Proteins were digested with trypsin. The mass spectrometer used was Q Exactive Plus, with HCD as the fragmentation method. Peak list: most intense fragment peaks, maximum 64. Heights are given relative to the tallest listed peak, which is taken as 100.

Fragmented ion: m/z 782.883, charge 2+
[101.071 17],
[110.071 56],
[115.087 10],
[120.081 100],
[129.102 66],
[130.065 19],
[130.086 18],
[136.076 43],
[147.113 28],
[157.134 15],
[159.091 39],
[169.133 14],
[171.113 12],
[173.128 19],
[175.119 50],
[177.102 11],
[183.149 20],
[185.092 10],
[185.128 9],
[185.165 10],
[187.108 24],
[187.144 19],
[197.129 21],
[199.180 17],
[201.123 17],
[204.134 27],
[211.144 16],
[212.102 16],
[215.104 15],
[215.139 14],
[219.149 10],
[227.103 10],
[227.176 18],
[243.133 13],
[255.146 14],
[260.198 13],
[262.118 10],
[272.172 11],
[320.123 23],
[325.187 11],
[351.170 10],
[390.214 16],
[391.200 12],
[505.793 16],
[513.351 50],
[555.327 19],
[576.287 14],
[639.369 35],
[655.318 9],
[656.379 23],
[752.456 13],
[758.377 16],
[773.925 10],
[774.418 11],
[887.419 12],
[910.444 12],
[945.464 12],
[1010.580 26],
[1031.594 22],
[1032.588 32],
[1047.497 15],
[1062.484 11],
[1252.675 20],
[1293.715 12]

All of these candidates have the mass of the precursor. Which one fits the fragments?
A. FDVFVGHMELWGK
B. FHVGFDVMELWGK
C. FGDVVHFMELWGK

Answer: C

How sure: 0.99
Peak identities: 110.07 = imm(H); 120.08 = imm(F); 129.10 = y1-H2O; 130.09 = y1-NH3; 147.11 = y1; 159.09 = imm(W); 177.10 = a2; 187.11 = y2-NH3; 204.13 = y2; 320.12 = b3; 390.21 = y3; 655.32 = b6; 910.44 = y7; 1047.50 = y8; 1062.48 = b9